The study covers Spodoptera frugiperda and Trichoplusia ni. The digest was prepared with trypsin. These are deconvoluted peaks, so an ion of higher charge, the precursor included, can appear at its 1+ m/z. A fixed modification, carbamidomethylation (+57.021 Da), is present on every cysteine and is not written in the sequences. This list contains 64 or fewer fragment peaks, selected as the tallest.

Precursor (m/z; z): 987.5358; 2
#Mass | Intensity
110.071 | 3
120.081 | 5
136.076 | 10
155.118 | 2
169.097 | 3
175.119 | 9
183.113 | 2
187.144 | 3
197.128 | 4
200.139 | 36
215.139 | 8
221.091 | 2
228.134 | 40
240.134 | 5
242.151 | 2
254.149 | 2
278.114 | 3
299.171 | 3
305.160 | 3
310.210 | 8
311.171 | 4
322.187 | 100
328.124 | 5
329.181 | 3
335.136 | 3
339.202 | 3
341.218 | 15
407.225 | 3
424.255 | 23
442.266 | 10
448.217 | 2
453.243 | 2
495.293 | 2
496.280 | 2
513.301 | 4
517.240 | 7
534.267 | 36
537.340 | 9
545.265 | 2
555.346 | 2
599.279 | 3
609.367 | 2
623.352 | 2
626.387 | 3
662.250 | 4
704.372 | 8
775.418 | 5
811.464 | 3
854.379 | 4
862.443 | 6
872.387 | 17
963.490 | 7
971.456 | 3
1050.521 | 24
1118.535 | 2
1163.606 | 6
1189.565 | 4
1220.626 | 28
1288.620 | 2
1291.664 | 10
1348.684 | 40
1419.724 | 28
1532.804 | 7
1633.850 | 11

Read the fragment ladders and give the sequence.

The precursor's neutral mass is 1973.057 Da, given m/z 987.5358 and charge 2+.

Here is the y series, read from the C-terminus and starting from water plus a proton (19.018):
y1 175.119: +156.101 = R
y2 322.187: +147.068 = F
y4 534.267: +212.080 = a gap that fits D + P (order open)
y6 704.372: +170.105 = a gap that fits A + V, or G + L/I (order open)
y8 862.443: +158.071 = a gap that fits A + S, or G + T (order open)
y9 963.490: +101.047 = T
y10 1050.521: +87.031 = S
y11 1163.606: +113.085 = L/I
y12 1220.626: +57.020 = G
y13 1291.664: +71.038 = A
y14 1348.684: +57.020 = G
y15 1419.724: +71.040 = A
y16 1532.804: +113.080 = L/I
y17 1633.850: +101.046 = T
Gap between the last y ion and the whole peptide (MH+): 340.21 = an unresolved gap

b ions in order from the N-terminus, measured from a proton (1.007):
b2 228.134: +227.127 = a gap that fits A + R, or L/I + N, or Q + V (order open)
b3 341.218: +113.084 = L/I
b4 442.266: +101.048 = T
b5 555.346: +113.080 = L/I
b6 626.387: +71.041 = A
b 811.464: +185.077 = a gap that fits A + N, or G + Q (order open)

The steps fix [227.127 Da]LTLAGAGLST[158.071 Da][170.105 Da][212.080 Da]FR, where a mass stands for residues that they leave open. I and L are not distinguished.

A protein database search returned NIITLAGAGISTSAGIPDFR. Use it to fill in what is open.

Gap 227.127 -> NI (227.127)
Gap 158.071 -> SA (158.069)
Gap 170.105 -> GI (170.106)
Gap 212.080 -> PD (212.080)
Total: 1973.058 Da calculated, 1973.057 Da from the precursor.

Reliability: 0.99
Explained peaks: F immonium (120.081); y1 (175.119); int(IT-CO) (187.144); int(IT-H2O) (197.128); a2 (200.139); int(IT) (215.139); b2 (228.134); int(LAG) (242.151); int(GAGI) (299.171); y2-NH3 (305.160); y2 (322.187); int(AGIS) (329.181); int(AGIP) (339.202); b3 (341.218); b4-H2O (424.255); b4 (442.266); y4-NH3 (517.240); y4 (534.267); b5-H2O (537.340); b5 (555.346); b6 (626.387); y6 (704.372); b9 (811.464); y8 (862.443); y9 (963.490); y10 (1050.521); y11 (1163.606); y12 (1220.626); y13 (1291.664); y14 (1348.684); y15 (1419.724); y16 (1532.804); y17 (1633.850)